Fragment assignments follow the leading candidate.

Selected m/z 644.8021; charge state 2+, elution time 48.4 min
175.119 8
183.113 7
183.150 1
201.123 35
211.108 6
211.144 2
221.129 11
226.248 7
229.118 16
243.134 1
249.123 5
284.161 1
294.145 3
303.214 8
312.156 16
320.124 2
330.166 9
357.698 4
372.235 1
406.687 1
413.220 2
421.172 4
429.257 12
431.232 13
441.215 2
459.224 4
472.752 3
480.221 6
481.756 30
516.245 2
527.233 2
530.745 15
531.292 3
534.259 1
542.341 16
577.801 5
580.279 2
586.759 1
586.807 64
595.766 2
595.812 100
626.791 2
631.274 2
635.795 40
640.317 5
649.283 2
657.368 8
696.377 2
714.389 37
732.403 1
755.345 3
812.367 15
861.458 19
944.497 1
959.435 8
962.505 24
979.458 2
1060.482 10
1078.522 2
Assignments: 595.812 is precursor-H3PO4^2+, 635.795 is precursor-H2O^2+, 714.389 is y7-H3PO4, 201.123 is a2, 481.756 is y9-H3PO4^2+, 962.505 is y9-H3PO4, 861.458 is y8-H3PO4, 542.341 is y5-H3PO4, 312.156 is b3-H2O, 229.118 is b2, 812.367 is y7, 530.745 is y9^2+, 431.232 is y8-H3PO4^2+, 429.257 is y4-H3PO4, 221.129 is int TF-CO, 1060.482 is y9, 330.166 is b3, 175.119 is y1, 959.435 is y8, 657.368 is y6-H3PO4, 303.214 is y2, 211.108 is b2-H2O, 480.221 is y8^2+, 640.317 is y5, 249.123 is int TF, 459.224 is b4-H2O, 421.172 is int TFGD, 357.698 is y7-H3PO4^2+, 531.292 is y10-H3PO4^2+, 755.345 is y6, 649.283 is b6, 527.233 is y4, 320.124 is int FGD, 580.279 is y10^2+, 516.245 is b5-H2O, 631.274 is b6-H2O, 406.687 is y7^2+, 534.259 is b5, 372.235 is y3-H3PO4
Possible peptides:
* EVTFGDLGS(+79.97)KR | 99%
Modified residues: phosphorylation on S9
Elemental formula: C52H86N15O21P
Mass error: +2.8 ppm
Residues the ladder does not order: G8-S9

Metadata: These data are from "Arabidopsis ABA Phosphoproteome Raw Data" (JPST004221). The biological material was derived from Arabidopsis thaliana. Phosphopeptides enriched by HAMMOC (hydroxy acid-modified metal oxide chromatography); label-free quantification by data-dependent acquisition on a Q Exactive. Experimental condition: strain: Col-0; genotype: wild type; material: shoot; treatment: abscisic acid (ABA); dose: 50 µM; time: 90 min; extract: phosphopeptide enrichment (HAMMOC). The digest was prepared with trypsin. Acquisition details: instrument Q Exactive, fragmentation HCD.